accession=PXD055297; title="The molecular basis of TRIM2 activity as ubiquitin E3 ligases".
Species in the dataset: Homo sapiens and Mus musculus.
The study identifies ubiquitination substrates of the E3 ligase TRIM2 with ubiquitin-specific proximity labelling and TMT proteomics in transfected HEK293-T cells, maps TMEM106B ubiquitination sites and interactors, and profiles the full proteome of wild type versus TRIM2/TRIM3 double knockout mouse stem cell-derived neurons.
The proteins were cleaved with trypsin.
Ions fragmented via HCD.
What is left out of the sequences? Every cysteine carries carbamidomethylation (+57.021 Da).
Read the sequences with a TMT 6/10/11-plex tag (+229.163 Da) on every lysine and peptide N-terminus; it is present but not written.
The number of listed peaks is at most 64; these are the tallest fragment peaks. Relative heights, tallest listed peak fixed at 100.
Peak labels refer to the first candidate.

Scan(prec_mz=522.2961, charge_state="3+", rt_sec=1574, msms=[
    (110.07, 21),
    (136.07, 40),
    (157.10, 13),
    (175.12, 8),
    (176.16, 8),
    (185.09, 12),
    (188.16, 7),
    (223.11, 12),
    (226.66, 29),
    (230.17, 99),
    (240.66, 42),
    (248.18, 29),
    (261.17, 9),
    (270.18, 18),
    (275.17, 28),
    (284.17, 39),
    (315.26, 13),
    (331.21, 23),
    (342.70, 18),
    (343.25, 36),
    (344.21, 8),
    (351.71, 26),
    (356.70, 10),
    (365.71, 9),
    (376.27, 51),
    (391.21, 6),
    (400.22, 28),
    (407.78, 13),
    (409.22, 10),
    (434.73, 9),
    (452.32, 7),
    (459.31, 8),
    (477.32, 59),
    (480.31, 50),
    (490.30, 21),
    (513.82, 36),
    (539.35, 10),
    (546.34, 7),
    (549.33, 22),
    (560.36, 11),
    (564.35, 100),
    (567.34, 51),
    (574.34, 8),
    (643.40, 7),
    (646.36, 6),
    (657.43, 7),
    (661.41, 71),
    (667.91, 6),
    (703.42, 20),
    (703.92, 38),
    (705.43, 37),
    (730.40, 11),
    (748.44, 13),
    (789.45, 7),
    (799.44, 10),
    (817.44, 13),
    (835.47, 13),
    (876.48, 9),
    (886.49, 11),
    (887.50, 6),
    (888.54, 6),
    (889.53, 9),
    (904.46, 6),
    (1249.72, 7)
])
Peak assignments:
mz,ion
110.07,immonium H
136.07,immonium Y
157.10,int(SP-CO)
185.09,int(SP)
230.17,tag ion
240.66,b2²⁺
275.17,b3-H2O²⁺
284.17,b3²⁺
315.26,a1
331.21,y4²⁺
343.25,b1
356.70,b4-H2O²⁺
365.71,b4²⁺
376.27,y1
400.22,b5-H2O²⁺
409.22,b5²⁺
452.32,a2
459.31,y2-H2O
477.32,y2
480.31,b2
539.35,a3
546.34,y3-H2O
549.33,b3-H2O
564.35,y3
567.34,b3
643.40,y4-H2O
661.41,y4
730.40,b4
748.44,y5
789.45,a5
817.44,b5
835.47,y6
Top candidate: LHSYSSPSTK
Probability: 99%
Modifications: only the fixed ones; Molecular formula: C64[13C]8H115N15[15N]2O21; Monoisotopic mass: 1563.8663 Da; Precursor error: +0.1 ppm; Bonds covered: 9 of 9; Residues the ladder does not order: none